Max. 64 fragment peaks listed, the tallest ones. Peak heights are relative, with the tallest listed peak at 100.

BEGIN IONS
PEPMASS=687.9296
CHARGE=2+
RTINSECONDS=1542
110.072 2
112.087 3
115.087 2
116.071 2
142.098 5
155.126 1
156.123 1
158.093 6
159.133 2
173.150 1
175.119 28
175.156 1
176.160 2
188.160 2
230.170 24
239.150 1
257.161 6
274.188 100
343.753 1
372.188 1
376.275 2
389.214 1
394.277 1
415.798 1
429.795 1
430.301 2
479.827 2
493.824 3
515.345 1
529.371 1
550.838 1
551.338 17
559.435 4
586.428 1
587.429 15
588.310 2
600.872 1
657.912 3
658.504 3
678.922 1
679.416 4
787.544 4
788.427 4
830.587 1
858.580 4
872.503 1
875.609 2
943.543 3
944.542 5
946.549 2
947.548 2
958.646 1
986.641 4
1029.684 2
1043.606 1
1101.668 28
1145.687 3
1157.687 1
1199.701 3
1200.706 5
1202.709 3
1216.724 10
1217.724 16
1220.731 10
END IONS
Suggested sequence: (tmt)-K(tmt)VTAQDVR
Assignment confidence: 99%
Lower-ranked matches: n/a
PTMs: a TMT 6/10/11-plex tag on the N-terminus and a TMT 6/10/11-plex tag on K1
Mass error: +3.6 ppm
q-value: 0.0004
Protein match: Moesin (Msn, P26041)
Residues: 64-71
Taxon: Mus musculus
Residues the ladder does not order: V2-T3
Peak identities:
mz,ion
175.119,y1
274.188,y2
389.214,y3
588.310,y5
788.427,y7
587.429,b1
787.544,b3
858.580,b4
429.795,b4^2+
986.641,b5
493.824,b5^2+
1101.668,b6
551.338,b6^2+
600.872,b7^2+
158.093,y1-17
257.161,y2-17
372.188,y3-17
559.435,a1
658.504,a2
830.587,a4
958.646,a5
678.922,precursor-18^2+
679.416,precursor-17^2+
112.087,Imm-R-17
230.170,cleaved tag

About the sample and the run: Derived from Mus musculus. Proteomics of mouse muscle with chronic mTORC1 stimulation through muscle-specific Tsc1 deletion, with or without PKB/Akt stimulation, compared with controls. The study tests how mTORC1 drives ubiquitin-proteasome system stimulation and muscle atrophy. Protease: trypsin. Source instrument: Q Exactive HF.